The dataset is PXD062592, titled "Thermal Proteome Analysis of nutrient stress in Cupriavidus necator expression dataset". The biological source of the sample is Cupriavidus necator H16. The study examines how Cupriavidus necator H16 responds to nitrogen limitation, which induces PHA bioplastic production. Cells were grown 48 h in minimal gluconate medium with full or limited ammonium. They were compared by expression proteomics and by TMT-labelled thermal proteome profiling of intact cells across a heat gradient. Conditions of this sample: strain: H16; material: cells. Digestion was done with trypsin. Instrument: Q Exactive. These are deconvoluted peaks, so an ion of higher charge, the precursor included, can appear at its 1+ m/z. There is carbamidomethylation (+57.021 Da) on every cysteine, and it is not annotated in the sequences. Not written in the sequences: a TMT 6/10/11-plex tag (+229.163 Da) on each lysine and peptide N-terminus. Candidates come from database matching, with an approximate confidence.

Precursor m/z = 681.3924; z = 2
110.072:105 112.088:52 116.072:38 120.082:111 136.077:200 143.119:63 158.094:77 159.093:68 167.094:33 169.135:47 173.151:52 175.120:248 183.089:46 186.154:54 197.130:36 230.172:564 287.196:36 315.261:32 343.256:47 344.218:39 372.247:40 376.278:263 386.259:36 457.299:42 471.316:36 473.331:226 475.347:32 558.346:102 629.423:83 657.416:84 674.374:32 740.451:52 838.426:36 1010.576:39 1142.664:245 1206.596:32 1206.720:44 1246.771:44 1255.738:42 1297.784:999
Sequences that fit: {"GGLTVM[Oxidation]VNGIR": "90%"}
Elemental formula: C55[13C]4H105N16[15N]O17S | Calculated monoisotopic mass: 1360.7700 Da | Mass error: +0.2 ppm | Intensity explained: 31% | Bond coverage: 6 of 10 | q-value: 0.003 | From protein: 30S ribosomal protein S1 (rpsA, Q0KDH6) | Residues: 123-133
Peak identities: Imm-R-NH3 112.09, y1-NH3 158.09, y1 175.12, whole tag 230.17, b1 287.20, b2 344.22, b3 457.30, b4 558.35, a5 629.42, b5 657.42, b6-CH4SO 740.45